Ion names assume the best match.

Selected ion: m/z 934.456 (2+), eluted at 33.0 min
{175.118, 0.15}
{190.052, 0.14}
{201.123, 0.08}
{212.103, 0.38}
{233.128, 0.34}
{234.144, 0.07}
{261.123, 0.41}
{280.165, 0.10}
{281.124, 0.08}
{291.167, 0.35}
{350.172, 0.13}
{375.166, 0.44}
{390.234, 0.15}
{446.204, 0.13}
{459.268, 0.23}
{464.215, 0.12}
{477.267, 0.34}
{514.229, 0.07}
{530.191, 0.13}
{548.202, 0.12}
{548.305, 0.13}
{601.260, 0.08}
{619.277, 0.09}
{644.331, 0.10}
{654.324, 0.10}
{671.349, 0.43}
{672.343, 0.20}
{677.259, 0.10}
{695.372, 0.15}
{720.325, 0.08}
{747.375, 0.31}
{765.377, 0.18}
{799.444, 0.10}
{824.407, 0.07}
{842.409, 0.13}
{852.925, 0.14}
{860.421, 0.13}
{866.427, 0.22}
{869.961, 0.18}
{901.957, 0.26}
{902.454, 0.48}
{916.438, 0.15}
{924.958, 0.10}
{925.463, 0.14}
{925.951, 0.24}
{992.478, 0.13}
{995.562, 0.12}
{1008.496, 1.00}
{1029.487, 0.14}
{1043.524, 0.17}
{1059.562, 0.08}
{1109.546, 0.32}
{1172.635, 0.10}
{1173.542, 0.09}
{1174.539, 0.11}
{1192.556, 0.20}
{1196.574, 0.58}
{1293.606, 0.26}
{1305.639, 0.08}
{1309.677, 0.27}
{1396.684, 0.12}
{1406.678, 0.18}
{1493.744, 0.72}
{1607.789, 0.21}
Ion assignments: 234.144 -> y2, 291.167 -> y3, 390.234 -> y4, 477.267 -> y5, 548.305 -> y6, 695.372 -> y7, 824.407 -> y8, 1008.496 -> y10, 1109.546 -> y11, 1196.574 -> y12, 1309.677 -> y13, 1396.684 -> y14, 1493.744 -> y15, 747.375 -> y15++, 1607.789 -> y16, 852.925 -> y17++, 261.123 -> b2, 375.166 -> b3, 672.343 -> b6, 860.421 -> b8, 1173.542 -> b11, 654.324 -> b6-H2O, 842.409 -> b8-H2O, 233.128 -> a2, 925.463 -> p-H2O++, 925.951 -> p-NH3++, 201.123 -> internal SL, 212.103 -> internal PN, 1174.539 -> b11 isotope
Likeliest peptide: YPNPSLSTPSEFASVGSK (99%)
Formula: C83H126N20O29
Theoretical neutral mass: 1866.9000 Da
Intensity explained: 59%
Protein match: Glutathione S-transferase DHAR2 (LOC104227810, A0A1U7WUT2)

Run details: organism=Nicotiana benthamiana. Experimental condition: material: leaf; treatment: biotin labelling; time: 2 h; extract: streptavidin enrichment of biotinylated proteins. Cleavage enzyme: trypsin. Spectra were recorded on Q Exactive using HCD fragmentation.